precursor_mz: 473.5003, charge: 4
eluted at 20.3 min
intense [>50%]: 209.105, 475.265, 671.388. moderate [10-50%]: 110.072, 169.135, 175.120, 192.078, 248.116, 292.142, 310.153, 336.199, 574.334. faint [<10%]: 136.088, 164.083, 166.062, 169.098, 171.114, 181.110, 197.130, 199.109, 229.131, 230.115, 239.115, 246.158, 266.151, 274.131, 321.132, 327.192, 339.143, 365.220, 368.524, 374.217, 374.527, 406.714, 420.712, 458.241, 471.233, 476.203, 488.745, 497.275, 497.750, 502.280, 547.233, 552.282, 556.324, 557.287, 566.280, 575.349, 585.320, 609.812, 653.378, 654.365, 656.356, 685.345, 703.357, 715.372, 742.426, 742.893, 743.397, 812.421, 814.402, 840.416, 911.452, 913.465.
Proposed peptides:
1) AHTPPAVHSNHAPVTQAR (99%)
Modifications: none; Molecular formula: C81H127N29O24; Error: +5.9 ppm; Share of listed intensity explained: 78%; Protein: Vasorin (VASN, Q6EMK4); Location: 553-570; Measured neutral mass: 1889.972 Da; Stretches of unproven order: A1-H2, P5-H11
Peak identities:
y6	671.388
b2	209.105
y4	475.265
imm H	110.072
b3	310.153
internal PV-CO	169.135
y5	574.334
b3-H2O	292.142
y6^2+	336.199
y1	175.120
a2	181.110
internal PV	197.130
internal AV	171.114
internal HT	239.115
y7	742.426
y3	374.217
b10-H2O^2+	497.750
internal PPAV	365.220
y14^2+ M+1	743.397
y6-NH3	654.365
y6-H2O^2+	327.192
b11-H2O^2+	566.280
b7-H2O	656.356
internal TQ	230.115
b6-H2O	557.287
y14^2+	742.893
internal HSN-H2O	321.132
internal HSN	339.143
y6-H2O	653.378
y2	246.158
internal PPA	266.151
y5-H2O	556.324
internal PPAVH	502.280
internal TP	199.109
internal PA	169.098
y4-NH3	458.241
internal PVTQA	497.275
y2-NH3	229.131
internal HSNH	476.203

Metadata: Taxon: Homo sapiens. The fragmentation method was HCD.